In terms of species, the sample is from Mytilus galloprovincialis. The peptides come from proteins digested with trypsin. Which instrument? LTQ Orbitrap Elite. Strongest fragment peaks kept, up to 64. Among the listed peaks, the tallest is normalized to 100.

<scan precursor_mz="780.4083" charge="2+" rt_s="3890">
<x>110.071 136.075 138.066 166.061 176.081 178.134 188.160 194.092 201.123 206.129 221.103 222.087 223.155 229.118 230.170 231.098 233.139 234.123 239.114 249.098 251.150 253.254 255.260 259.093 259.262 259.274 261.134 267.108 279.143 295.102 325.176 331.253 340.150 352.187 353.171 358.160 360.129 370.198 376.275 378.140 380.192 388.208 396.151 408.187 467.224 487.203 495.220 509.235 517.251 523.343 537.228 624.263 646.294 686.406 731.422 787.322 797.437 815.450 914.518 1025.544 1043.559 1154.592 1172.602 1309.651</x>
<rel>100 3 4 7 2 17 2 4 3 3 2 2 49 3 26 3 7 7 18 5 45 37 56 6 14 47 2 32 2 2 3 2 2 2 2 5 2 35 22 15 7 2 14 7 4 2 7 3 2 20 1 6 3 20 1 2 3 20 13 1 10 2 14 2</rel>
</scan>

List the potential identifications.
HLHEEVEYFK(tmt) [high]

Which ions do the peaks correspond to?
[(376.275, "y1"), (523.343, "y2"), (686.406, "y3"), (815.450, "y4"), (914.518, "y5"), (1043.559, "y6"), (1172.602, "y7"), (1309.651, "y8"), (251.150, "b2"), (388.208, "b3"), (517.251, "b4"), (646.294, "b5"), (797.437, "y4-H2O"), (1025.544, "y6-H2O"), (1154.592, "y7-H2O"), (233.139, "b2-H2O"), (370.198, "b3-H2O"), (223.155, "a2"), (201.123, "int. EV-CO"), (229.118, "int. EV"), (231.098, "int. EE-CO"), (239.114, "int. HE-CO"), (249.098, "int. HE-H2O"), (259.093, "int. EE"), (267.108, "int. HE"), (340.150, "int. EEV-H2O"), (358.160, "int. EEV"), (378.140, "int. HEE-H2O"), (380.192, "int. LHE"), (396.151, "int. HEE"), (487.203, "int. EEVE"), (495.220, "int. HEEV"), (509.235, "int. LHEE"), (110.071, "H immonium"), (136.075, "Y immonium"), (230.170, "whole tag")]

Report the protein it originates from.
C1q domain-containing protein (MGAL_10B028338, A0A8B6BQU4), residues 94 to 103 (not unique: other genes encoding it, 2).

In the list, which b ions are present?
b2, b3, b4 and b5.

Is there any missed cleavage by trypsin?
None were missed.